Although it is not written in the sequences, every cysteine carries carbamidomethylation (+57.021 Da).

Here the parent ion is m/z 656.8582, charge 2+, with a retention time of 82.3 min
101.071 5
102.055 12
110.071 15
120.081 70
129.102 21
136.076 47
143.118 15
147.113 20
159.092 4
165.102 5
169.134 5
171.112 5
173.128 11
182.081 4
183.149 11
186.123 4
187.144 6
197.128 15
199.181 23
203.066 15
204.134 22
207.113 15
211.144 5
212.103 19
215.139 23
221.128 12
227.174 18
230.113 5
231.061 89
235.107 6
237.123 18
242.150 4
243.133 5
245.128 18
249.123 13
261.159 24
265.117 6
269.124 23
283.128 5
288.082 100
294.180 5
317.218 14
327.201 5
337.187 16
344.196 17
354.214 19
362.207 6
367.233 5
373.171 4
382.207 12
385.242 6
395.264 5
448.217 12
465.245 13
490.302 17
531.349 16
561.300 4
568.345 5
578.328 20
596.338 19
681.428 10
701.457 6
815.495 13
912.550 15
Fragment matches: 129.10 -> y1-H2O | 147.11 -> y1 | 186.12 -> y2-H2O | 203.07 -> a2 | 204.13 -> y2 | 231.06 -> b2 | 269.12 -> int(PNG) | 288.08 -> b3 | 317.22 -> y3 | 382.21 -> int(GLPN) | 385.24 -> int(GITL) | 531.35 -> y5 | 596.34 -> int(PNGITL) | 701.46 -> y7 | 815.50 -> y8 | 912.55 -> y9
Likeliest peptide: DDGLPNGITLIGK
Estimated confidence: 99%
PTMs: none | Calculated mass: 1311.7034 Da | Bond coverage: 9 of 12 | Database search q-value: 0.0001 | Order not shown by the fragments: G7-I8, T9-L10

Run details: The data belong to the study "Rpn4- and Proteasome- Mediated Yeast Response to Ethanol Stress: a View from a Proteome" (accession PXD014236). The sample originates from Saccharomyces cerevisiae. Sample conditions: medium: YPD. Protein digestion was performed with trypsin. What were the spectra measured on? Q Exactive HF.